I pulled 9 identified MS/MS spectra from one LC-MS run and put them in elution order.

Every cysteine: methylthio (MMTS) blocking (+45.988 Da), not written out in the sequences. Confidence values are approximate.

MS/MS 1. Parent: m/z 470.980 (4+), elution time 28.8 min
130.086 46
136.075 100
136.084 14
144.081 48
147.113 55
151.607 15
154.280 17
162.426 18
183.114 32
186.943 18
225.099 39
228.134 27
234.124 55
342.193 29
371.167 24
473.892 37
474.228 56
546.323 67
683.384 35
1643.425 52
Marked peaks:
130.086 y1-NH3
136.075 imm(Y)
147.113 y1
225.099 SH internal
228.134 b2
342.193 y6^2+
473.892 y12^3+
474.228 y12^3+ M+1
546.323 y5
683.384 y6
Peptide: LNFSHGSYEYHGQTIK [0.90]
Protein match: pyruvate kinase (LOC103517402, A0A3Q0J9Y8); Precursor neutral mass: 1879.891 Da

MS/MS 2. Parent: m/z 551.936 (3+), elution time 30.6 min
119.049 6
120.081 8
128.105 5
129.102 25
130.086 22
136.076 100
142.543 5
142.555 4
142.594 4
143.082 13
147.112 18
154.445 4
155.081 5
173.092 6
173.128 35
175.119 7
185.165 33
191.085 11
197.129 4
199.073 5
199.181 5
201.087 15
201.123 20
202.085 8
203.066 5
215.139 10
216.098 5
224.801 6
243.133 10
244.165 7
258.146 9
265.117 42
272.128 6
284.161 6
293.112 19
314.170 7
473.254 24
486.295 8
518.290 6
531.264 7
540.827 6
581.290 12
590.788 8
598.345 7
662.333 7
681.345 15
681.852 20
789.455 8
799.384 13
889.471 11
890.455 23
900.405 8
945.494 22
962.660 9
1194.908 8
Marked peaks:
129.102 y1-H2O
130.086 y1-NH3
136.076 imm(Y)
147.112 y1
173.092 y3-H2O^2+
173.128 SL-CO internal
197.129 LT-H2O internal
201.123 SL internal
215.139 LT internal
243.133 LE internal
258.146 y2-H2O
265.117 a2
293.112 b2
473.254 y8^2+
581.290 y10^2+
681.345 y12^2+
681.852 y12^2+ M+1
945.494 y8
Peptide: YESLTDPSRLESEK [0.90]
Protein match: Heat shock protein 83-like (LOC103519579, A0A1S3DKI5); Precursor neutral mass: 1652.786 Da

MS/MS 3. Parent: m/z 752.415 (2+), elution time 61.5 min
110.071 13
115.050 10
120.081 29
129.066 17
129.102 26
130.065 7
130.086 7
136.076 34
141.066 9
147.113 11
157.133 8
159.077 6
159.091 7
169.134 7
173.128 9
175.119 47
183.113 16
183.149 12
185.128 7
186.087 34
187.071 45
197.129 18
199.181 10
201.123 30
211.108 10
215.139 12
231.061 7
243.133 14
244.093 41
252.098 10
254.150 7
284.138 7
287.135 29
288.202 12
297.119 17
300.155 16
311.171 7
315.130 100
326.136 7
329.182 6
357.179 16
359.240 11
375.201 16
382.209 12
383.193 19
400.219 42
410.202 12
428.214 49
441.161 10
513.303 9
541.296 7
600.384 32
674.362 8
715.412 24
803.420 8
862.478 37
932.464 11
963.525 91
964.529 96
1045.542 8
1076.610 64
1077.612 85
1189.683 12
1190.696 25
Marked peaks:
115.050 GG internal
120.081 imm(F)
129.066 b2
157.133 LA-CO internal
159.077 GE-CO internal
175.119 y1
185.128 LA internal
186.087 b3
187.071 GE internal
197.129 IT-H2O internal
215.139 IT internal
243.133 EI internal
244.093 DQ internal
287.135 a4
288.202 y2
297.119 b4-H2O
300.155 GEI internal
315.130 b4
357.179 DQL internal
359.240 y3
400.219 a5
410.202 b5-H2O
428.214 b5
513.303 a6
541.296 b6
600.384 y5
715.412 y6
862.478 y7
963.525 y8
964.529 y8 M+1
1076.610 y9
1077.612 y9 M+1
1189.683 y10
Peptide: AGGEIITFDQLALR [0.99]
Protein match: Large ribosomal subunit protein eL18 (RpL18, Q0PXY6); Precursor neutral mass: 1502.815 Da

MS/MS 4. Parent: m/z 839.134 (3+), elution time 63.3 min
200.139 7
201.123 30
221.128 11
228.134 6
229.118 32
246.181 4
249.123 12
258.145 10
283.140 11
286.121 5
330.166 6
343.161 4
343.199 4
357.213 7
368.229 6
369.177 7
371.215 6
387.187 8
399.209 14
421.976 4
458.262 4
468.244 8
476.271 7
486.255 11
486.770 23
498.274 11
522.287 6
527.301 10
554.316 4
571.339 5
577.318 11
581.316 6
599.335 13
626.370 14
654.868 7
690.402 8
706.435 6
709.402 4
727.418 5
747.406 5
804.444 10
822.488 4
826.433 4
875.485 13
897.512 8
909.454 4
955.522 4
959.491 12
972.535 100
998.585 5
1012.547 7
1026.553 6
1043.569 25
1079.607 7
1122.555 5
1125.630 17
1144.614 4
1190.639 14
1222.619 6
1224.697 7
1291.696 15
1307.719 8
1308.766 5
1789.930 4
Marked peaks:
200.139 NL-CO internal
201.123 a2
221.128 TF-CO internal
228.134 NL internal
229.118 b2
246.181 y2
249.123 TF internal
258.145 TGV internal
283.140 PAN internal
286.121 PGM internal
330.166 b3
357.213 y3-H2O
369.177 b4-H2O
387.187 b4
458.262 y4-H2O
468.244 b5-H2O
476.271 y4
486.255 b5
486.770 y9^2+
498.274 PGMLV internal
522.287 y10^2+
554.316 b11-H2O^2+
571.339 a6
577.318 y5
599.335 b6
654.868 b13-NH3^2+
690.402 y6
804.444 y7
875.485 y8
972.535 y9
1012.547 b10
1026.553 y10-NH3
1043.569 y10
1125.630 b11
1190.639 y11
1224.697 b12
1291.696 y12
Peptide: VETGVIKPGMLVTFAPANLTTEVK [0.99]
Protein match: Elongation factor 1-alpha (LOC103514985, A0A1S3DCE5); Precursor neutral mass: 2514.380 Da

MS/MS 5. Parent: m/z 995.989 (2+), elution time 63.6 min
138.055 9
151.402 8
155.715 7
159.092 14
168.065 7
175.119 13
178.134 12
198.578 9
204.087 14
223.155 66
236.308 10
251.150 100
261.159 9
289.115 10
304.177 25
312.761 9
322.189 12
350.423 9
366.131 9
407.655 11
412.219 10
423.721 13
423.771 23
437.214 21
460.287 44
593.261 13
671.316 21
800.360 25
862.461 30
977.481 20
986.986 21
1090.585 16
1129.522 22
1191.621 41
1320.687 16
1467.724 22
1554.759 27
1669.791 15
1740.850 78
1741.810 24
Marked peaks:
175.119 y1
223.155 a2
251.150 b2
304.177 b3-H2O
322.189 b3
437.214 b4
460.287 y4
671.316 b6
800.360 b7
862.461 y8
977.481 y9
986.986 precursor-H2O^2+
1090.585 y10
1129.522 b10
1191.621 y11
1320.687 y12
1467.724 y13
1554.759 y14
1669.791 y15
1740.850 y16
Peptide: HLADSFETLDSTVDSVVR [0.99]
Protein match: Cytochrome b-c1 complex subunit 2, mitochondrial (LOC103510564, A0A3Q0J125); Precursor neutral mass: 1989.963 Da

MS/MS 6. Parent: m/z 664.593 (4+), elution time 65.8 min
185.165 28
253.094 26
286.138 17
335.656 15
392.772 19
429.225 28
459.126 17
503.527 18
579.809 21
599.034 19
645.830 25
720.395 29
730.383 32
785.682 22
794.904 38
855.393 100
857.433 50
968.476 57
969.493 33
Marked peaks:
185.165 a2
253.094 HD internal
286.138 VEG internal
429.225 y8^2+
579.809 y11^2+
720.395 y7
730.383 y14^2+
794.904 y15^2+
855.393 b7
857.433 y8
968.476 b8
Peptide: VIHDNFEIVEGLMTTVHATTATQK [0.90]
Protein match: Glyceraldehyde-3-phosphate dehydrogenase (LOC103516640, A0A1S4EKC4); Precursor neutral mass: 2654.343 Da

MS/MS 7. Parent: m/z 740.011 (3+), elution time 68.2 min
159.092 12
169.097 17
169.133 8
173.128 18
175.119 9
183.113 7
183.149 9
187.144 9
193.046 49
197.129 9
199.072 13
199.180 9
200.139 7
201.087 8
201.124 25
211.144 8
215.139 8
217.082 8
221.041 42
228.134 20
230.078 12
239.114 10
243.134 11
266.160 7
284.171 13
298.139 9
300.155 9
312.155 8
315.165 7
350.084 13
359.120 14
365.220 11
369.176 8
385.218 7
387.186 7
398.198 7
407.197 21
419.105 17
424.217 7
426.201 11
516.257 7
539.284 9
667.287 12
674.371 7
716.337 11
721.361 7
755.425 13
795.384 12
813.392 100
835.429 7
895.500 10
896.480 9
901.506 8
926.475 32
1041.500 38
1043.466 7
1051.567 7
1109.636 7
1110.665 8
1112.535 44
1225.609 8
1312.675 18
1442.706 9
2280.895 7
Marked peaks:
169.097 PA internal
173.128 SL-CO internal
183.113 SL-H2O internal
183.149 LP-CO internal
193.046 a2
199.072 ES-H2O internal
201.087 AE internal
201.124 SL internal
211.144 LP internal
215.139 IE-CO internal
217.082 ES internal
221.041 b2
228.134 LGG internal
239.114 TH internal
243.134 IE internal
266.160 y2-H2O
284.171 y2
298.139 PAE internal
300.155 GIE internal
315.165 SLGG internal
350.084 b3
385.218 y3
387.186 ESLG internal
398.198 y7-H2O^2+
407.197 y7^2+
419.105 b4-H2O
516.257 y4
667.287 PAEMTH internal
716.337 y6
721.361 y13^2+
795.384 y7-H2O
813.392 y7
926.475 y8
1041.500 y9
1112.535 y10
1225.609 y11
Peptide: CAESLGGIESLADLPAEMTHK [0.99]
Protein match: cystathionine gamma-lyase (LOC103524609, A0A1S3DTY5); Precursor neutral mass: 2217.011 Da

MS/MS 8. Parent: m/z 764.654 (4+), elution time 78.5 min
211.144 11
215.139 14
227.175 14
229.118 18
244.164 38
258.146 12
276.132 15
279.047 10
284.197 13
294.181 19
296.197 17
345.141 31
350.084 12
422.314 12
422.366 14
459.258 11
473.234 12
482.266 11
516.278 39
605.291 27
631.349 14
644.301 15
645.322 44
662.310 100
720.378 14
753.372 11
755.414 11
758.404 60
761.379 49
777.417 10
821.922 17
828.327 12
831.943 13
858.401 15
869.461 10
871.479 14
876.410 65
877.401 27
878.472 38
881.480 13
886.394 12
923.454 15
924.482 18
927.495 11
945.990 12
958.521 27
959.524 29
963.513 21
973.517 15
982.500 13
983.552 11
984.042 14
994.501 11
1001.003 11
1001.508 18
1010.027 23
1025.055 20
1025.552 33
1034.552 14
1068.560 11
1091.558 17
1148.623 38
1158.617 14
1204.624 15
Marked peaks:
258.146 y2-H2O
296.197 b3-H2O
459.258 b4-H2O
605.291 y5
631.349 b6-H2O
644.301 y6-H2O
662.310 y6
761.379 y7
821.922 b15^2+
858.401 y8-H2O
869.461 b16-H2O^2+
876.410 y8
878.472 b16^2+
927.495 b26^3+
983.552 b18^2+
1025.055 b19-H2O^2+
1025.552 b19-NH3^2+
Peptide: LSLYTALAGIKPHQCLPITIDVGTNNEK [0.90]
Protein match: Malic enzyme (LOC103519081, A0A3Q0JD10); Precursor neutral mass: 3054.587 Da
Likely also present: IIGIDLGTTNSCVSIIEGSQPK (3+), giving b2 227.175, y2 244.164, b3 284.197, y5 516.278, y6 645.322, y7 758.404, y9 958.521

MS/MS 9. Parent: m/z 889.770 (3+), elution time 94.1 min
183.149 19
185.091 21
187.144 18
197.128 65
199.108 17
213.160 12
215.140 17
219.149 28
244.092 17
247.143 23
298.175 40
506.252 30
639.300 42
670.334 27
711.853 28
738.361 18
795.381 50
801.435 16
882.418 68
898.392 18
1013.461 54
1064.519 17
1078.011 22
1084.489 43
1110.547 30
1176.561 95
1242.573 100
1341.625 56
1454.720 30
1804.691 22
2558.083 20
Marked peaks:
187.144 a2
197.128 b2-H2O
199.108 TP internal
213.160 LV internal
215.140 b2
298.175 b3-H2O
639.300 y5
738.361 y6
795.381 y7
882.418 y8
1013.461 y9
1084.489 y10
1176.561 y22^2+
1242.573 y12
1341.625 y13
1454.720 y14
Peptide: LTTPTYGDLNHLVSAAMSGVTTCLR [0.90]
Protein match: Tubulin beta chain-like (LOC103509741, A0A3Q0IU71); Precursor neutral mass: 2666.288 Da

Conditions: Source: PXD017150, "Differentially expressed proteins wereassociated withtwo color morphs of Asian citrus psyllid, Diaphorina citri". The sample derives from Diaphorina citri. Whole psyllids cryoground, TCA/acetone precipitation, urea/TEAB resuspension, DTT reduction, MMTS alkylation, trypsin digestion, MCX SPE cleanup; LC-MS/MS on a Q Exactive. enzyme=trypsin. MS used: Q Exactive.